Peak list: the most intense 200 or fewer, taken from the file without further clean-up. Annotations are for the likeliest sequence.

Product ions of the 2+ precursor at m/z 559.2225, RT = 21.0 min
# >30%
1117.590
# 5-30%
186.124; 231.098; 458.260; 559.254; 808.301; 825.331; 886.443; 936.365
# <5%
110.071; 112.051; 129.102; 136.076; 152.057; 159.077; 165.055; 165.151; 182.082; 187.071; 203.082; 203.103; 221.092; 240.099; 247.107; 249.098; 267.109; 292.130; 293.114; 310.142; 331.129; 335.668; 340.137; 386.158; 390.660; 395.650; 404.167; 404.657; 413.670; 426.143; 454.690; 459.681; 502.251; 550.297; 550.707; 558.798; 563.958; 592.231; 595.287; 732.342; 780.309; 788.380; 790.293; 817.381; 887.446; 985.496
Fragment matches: 182.082 = y1+ +Y, 310.142 = y2+ +Q, 267.109 = b2+ +HE, 404.167 = b3+ +H, 592.231 = b5+ +MG, 340.137 = b6++ +S, 808.301 = b7+ +E, 404.657 = b7++, 936.365 = b8+ +Q, 292.130 = y2-H2O+, 293.114 = y2-NH3+, 249.098 = b2-H2O+, 386.158 = b3-H2O+, 331.129 = b6-H2O++, 790.293 = b7-H2O+, 395.650 = b7-H2O++, 459.681 = b8-H2O++, 780.309 = a7+, 550.707 = precursor-NH3++, 110.071 = imm. H, 136.076 = imm. Y
First choice: HEHMGSEQY
Chance of being right: 99%
Lower-ranked matches: none found
Modifications: none; Monoisotopic mass: 1116.4295 Da; Precursor mass error: +0.9 ppm; Share of listed intensity explained: 29%; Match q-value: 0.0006; Organism: Homo sapiens

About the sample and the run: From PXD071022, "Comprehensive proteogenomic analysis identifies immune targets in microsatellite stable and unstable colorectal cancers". This sample is of Homo sapiens origin. Sample conditions: material: primary tumor tissue (large intestine); clinical group: colorectal adenocarcinoma; extract: HLA class I peptides (W6/32 immunoprecipitation). These are peptides measured without any protease digest. Spectra were acquired on Orbitrap Ascend.